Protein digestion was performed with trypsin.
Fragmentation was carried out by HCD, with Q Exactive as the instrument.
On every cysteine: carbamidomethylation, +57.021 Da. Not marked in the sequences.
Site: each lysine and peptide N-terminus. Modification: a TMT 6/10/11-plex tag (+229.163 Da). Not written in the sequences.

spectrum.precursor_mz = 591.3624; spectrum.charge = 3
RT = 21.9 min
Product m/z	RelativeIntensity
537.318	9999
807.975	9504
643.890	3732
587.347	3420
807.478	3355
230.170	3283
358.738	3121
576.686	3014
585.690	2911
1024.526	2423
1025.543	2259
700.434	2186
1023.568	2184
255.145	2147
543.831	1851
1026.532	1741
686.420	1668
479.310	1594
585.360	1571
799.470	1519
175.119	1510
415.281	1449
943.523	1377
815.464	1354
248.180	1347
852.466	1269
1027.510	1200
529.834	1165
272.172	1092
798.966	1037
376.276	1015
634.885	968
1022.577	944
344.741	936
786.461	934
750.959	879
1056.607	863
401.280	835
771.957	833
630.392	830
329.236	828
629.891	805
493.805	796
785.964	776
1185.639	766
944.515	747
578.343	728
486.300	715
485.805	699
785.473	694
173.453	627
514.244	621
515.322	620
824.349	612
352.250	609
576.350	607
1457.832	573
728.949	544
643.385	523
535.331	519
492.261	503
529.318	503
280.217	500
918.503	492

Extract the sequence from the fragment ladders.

Precursor (3+) at m/z 591.3624: neutral mass 1771.065 Da.

y ladder, read from the C-terminal end, beginning with water plus a proton (19.018):
y1 175.119: +156.101 = R
y2 272.172: +97.053 = P
y4 486.300: +214.128 = possibly L/I + T (order not shown)
y6 686.420: +200.120 = possibly L/I + S, or T + V (order not shown)
y7 815.464: +129.044 = E
y8 943.523: +128.059 = Q
y9 1056.607: +113.084 = L/I
y10 1185.639: +129.032 = E
From the final y ion to the full peptide (MH+): 586.43 = K(+229.16) with the terminal +229.16

These steps get as far as KELQE[200.120 Da][214.128 Da]PR, leaving the gaps open. L stands for leucine or isoleucine, which have the same mass.

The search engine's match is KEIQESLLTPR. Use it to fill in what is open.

200.120 = SL (calculated 200.116)
214.128 = LT (calculated 214.132)
The peptide's calculated mass is 1771.061 Da.

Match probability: 99%
Marked peaks: y1 (175.119); cleaved tag (230.170); y2-NH3 (255.145); y2 (272.172); b2++ (358.738); b3++ (415.281); b4++ (479.310); y4 (486.300); b5++ (543.831); b6-H2O++ (578.343); parent-H2O+++ (585.360); parent-NH3+++ (585.690); b6++ (587.347); b7-H2O++ (634.885); b7++ (643.890); y6 (686.420); b8++ (700.434); b9++ (750.959); b10++ (799.470); y7 (815.464); y8 (943.523); y9 (1056.607); y10 (1185.639)